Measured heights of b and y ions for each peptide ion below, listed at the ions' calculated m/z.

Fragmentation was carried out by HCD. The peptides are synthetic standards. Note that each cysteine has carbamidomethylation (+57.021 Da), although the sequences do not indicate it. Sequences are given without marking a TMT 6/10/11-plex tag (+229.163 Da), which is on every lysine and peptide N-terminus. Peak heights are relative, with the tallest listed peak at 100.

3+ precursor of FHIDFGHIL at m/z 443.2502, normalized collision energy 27
132.102 6% = y1
245.186 21% = y2
257.652 32% = b2 2+
314.194 5% = b3 2+
371.708 35% = b4 2+
377.239 25% = b1
382.245 5% = y3
407.727 2% = y7 2+
439.266 6% = y4
445.242 4% = b5 2+
473.753 35% = b6 2+
514.298 100% = b2
542.282 86% = b7 2+
586.335 11% = y5
598.824 1% = b8 2+
627.382 5% = b3
701.362 20% = y6
742.409 14% = b4
814.446 2% = y7
889.477 6% = b5
946.498 35% = b6

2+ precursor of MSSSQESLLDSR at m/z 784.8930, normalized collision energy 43
175.119 42% = y1
262.151 100% = y2
361.211 23% = b1
448.243 13% = b2
535.275 14% = b3
622.307 13% = b4
690.378 4% = y6
750.365 15% = b5
879.408 13% = b6
966.440 4% = b7

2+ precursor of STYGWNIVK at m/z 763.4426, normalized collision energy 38
317.202 39% = b1
376.276 100% = y1
418.250 42% = b2
475.344 56% = y2
581.313 29% = b3
588.428 21% = y3
638.335 37% = b4
702.471 30% = y4
824.414 23% = b5
888.550 10% = y5
938.457 53% = b6
945.572 18% = y6
1051.541 25% = b7
1108.635 9% = y7
1150.609 16% = b8
1209.683 7% = y8

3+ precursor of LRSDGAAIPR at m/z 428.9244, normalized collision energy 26
175.119 9% = y1
250.181 6% = b2 2+
272.172 12% = y2
293.697 3% = b3 2+
343.254 1% = b1
351.211 100% = b4 2+
379.722 4% = b5 2+
385.256 6% = y3
415.240 6% = b6 2+
450.759 17% = b7 2+
456.293 18% = y4
507.301 32% = b8 2+
527.330 5% = y5
555.827 3% = b9 2+
584.352 50% = y6
699.378 2% = y7
786.410 3% = y8
900.510 6% = b7
1013.594 2% = b8